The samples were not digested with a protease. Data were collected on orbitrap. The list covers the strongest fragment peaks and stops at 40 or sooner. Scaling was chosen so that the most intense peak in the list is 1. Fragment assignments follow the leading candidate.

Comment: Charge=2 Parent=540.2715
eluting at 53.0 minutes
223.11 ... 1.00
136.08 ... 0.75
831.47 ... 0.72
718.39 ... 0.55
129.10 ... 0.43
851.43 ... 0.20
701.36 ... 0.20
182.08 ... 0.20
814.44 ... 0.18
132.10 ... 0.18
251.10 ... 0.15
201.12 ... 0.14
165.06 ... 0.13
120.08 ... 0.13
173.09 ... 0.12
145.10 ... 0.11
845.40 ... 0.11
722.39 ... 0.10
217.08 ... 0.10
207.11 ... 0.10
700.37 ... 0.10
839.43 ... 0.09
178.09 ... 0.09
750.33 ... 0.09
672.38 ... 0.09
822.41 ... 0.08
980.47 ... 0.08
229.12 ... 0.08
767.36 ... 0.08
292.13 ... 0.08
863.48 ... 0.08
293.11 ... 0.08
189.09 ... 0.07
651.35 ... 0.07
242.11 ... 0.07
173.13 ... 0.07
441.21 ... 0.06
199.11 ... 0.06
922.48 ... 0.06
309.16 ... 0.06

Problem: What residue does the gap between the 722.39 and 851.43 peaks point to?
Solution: Gap: 129.04 | Match: glutamate (E) | Residue mass: 129.04

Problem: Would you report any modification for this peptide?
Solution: No, nothing to report.

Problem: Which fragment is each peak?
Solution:
182.08 → y1 +Y
651.35 → y5
722.39 → y6 +A
851.43 → y7 +E
980.47 → y8 +E
229.12 → b2 +VE
201.12 → a2
136.08 → Imm-Y

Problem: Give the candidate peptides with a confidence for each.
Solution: VEEALERAY
Assignment confidence: 0.99

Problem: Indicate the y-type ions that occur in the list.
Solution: y1, y5, y6, y7 and y8.

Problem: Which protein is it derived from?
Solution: USP6 N-terminal-like protein (USP6NL, Q92738), residues 565 to 573.

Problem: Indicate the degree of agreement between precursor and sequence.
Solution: Theory gives m/z 540.2720; the error is then -1.0 ppm.